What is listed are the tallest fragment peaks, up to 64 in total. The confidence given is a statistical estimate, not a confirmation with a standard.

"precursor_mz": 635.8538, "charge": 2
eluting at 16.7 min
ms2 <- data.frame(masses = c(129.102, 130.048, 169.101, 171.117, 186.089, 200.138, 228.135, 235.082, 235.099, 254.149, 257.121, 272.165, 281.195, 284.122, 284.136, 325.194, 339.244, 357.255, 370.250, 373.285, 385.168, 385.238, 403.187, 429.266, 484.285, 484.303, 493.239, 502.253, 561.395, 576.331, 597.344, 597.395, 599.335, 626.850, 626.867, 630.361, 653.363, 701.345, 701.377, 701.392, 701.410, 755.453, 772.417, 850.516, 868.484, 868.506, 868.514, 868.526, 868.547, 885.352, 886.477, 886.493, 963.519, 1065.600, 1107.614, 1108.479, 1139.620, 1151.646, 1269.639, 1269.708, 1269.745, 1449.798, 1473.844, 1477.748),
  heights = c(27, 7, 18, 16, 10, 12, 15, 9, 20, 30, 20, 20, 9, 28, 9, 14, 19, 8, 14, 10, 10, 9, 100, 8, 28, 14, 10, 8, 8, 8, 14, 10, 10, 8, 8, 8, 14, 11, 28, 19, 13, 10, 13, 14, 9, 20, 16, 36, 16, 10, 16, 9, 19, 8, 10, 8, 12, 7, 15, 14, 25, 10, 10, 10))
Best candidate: IGTLNAAKVPADT, probability 99%
PTMs: none | Elemental formula: C55H95N15O19 | Monoisotopic mass: 1269.6929 Da | Precursor mass error: +0.1 ppm | Matched intensity: 33% | Cleavages seen: 7 of 12 | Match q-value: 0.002 | From protein: Triosephosphate isomerase (TPI1, P60174) | Organism: Homo sapiens | Precursor neutral mass: 1269.693 Da
Interpreted peaks:
- b(3)-H2O, 254.15
- b(3), 272.17
- y(4)-H2O, 385.17
- b(4), 385.24
- y(4), 403.19
- y(5), 502.25
- b(12)++, 576.33
- parent-H2O++, 626.85
- y(7), 701.38
- y(8), 772.42
- b(9)-H2O, 850.52
- b(9), 868.53
- y(9), 886.48
- y(12)-H2O, 1139.62
- b(12), 1151.65

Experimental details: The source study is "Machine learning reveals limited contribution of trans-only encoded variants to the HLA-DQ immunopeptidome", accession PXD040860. Biological source: Homo sapiens. Recorded for this sample: run type: fraction series; strain: IHW09043; material: HLA-homozygous B lymphoblastoid cells; medium: RPMI with 15% fetal bovine serum and sodium pyruvate; extract: HLA-DQ-bound peptides (SPVL3 antibody affinity eluate); fraction: RP-HPLC fraction 18. A protease was not used on the sample before the peptides were measured. Mass spectrometer: TripleTOF 5600.